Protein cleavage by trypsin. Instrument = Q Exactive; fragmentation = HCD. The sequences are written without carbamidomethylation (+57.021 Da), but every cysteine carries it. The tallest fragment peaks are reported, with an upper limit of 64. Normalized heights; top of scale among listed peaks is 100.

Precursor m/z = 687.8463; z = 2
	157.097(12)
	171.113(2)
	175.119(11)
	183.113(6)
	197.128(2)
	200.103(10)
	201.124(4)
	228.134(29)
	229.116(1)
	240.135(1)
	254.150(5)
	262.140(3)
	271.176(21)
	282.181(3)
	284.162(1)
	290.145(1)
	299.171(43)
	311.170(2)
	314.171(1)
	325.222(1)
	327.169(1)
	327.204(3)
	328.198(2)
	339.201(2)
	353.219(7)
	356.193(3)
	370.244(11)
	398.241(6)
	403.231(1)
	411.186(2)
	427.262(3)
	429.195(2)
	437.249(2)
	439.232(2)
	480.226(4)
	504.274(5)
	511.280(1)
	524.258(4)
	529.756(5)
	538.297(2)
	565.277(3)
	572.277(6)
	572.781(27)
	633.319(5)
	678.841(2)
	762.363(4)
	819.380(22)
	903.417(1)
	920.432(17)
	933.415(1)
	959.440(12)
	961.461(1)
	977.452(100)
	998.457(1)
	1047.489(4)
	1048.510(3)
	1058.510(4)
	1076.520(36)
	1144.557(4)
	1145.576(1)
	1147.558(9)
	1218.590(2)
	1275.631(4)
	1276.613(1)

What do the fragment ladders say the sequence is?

The uncharged mass of the precursor at m/z 687.8463 (2+) is 1373.678 Da.

y ladder, starting at 19.018 for water plus a proton, read from the C-terminus:
y1 175.119: +156.101 = R
y2 290.145: +115.026 = D
y3 403.231: +113.086 = L/I
y4 504.274: +101.043 = T
y5 633.319: +129.045 = E
y6 762.363: +129.044 = E
y7 819.380: +57.017 = G
y8 920.432: +101.052 = T
y9 977.452: +57.020 = G
y10 1076.520: +99.068 = V
y11 1147.558: +71.038 = A
y12 1218.590: +71.032 = A
Step from the last y ion to MH+: 156.10 = tentatively R, or G + V, order unknown

We read the b series from the N-terminus, starting from a proton (1.007):
b? 157.097: +156.090 = tentatively R, or G + V, order unknown
b? 228.134: +71.037 = A
b? 299.171: +71.037 = A
b? 398.241: +99.070 = V

Reading, N- to C-terminus: [gap 156.090]AAVGTGEETLDR (unresolved stretches are given as masses). Each L may be isoleucine.

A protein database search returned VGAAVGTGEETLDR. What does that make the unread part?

VG accounts for the 156.090 gap (calc. 156.090).
Peptide mass: 1373.679 Da (calculated).

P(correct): 99%
Identified fragments:
m/z 977.452: y9
m/z 299.171: b4
m/z 1076.520: y10
m/z 228.134: b3
m/z 819.380: y7
m/z 271.176: a4
m/z 920.432: y8
m/z 157.097: b2
m/z 959.440: y9-H2O
m/z 370.244: a5
m/z 175.119: y1
m/z 200.103: int(GAA)
m/z 1147.558: y11
m/z 398.241: b5
m/z 504.274: y4
m/z 633.319: y5
m/z 529.756: y10-H2O++
m/z 1058.510: y10-H2O
m/z 762.363: y6
m/z 480.226: y9-H2O++
m/z 201.124: int(LD-CO)
m/z 565.277: y11-H2O++
m/z 678.841: precursor-H2O++
m/z 538.297: b7-H2O
m/z 1218.590: y12
m/z 171.113: int(AV)
m/z 437.249: b6-H2O
m/z 290.145: y2
m/z 229.116: int(LD)
m/z 403.231: y3